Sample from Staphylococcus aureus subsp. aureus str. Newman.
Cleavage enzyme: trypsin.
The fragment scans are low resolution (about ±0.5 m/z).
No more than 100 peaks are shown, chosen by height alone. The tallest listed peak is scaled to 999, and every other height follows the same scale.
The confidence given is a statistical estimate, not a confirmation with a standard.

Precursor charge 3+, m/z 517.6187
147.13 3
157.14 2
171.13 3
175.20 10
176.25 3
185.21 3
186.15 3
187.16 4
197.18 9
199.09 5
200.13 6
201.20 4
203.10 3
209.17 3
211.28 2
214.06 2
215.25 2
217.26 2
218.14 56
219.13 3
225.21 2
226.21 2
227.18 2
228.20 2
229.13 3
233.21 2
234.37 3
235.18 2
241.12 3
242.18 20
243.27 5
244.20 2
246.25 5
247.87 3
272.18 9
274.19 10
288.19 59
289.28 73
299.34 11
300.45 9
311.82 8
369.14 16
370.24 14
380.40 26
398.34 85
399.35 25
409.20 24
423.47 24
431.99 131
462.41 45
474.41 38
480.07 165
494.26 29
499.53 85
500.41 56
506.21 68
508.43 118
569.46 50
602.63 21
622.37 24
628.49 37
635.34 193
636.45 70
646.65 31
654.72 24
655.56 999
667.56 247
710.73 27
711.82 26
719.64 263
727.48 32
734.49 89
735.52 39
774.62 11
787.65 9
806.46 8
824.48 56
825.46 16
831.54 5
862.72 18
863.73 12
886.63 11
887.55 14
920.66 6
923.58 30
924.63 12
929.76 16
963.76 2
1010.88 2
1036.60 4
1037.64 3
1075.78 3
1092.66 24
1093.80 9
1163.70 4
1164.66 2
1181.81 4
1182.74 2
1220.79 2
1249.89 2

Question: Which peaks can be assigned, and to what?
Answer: 218.14 [y2 +AK]; 494.26 [y4 +FE]; 622.37 [y5 +K]; 824.48 [y7 +SD]; 923.58 [y8 +V]; 462.41 [y8++]; 569.46 [y10++ +TI]; 655.56 [y12++ +GD]; 719.64 [y13++ +K]; 480.07 [y13+++]; 242.18 [b2 +IK]; 628.49 [b6]; 727.48 [b7 +V]; 667.56 [b12++]; 825.46 [y7 isotope]; 924.63 [y8 isotope]

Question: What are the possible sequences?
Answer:
#1 IKGDTIVSDKFEAK (99%)

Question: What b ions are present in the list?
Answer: b2, b6, b7 and b12.

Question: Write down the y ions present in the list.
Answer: y2, y4, y5, y7, y8, y10, y12 and y13.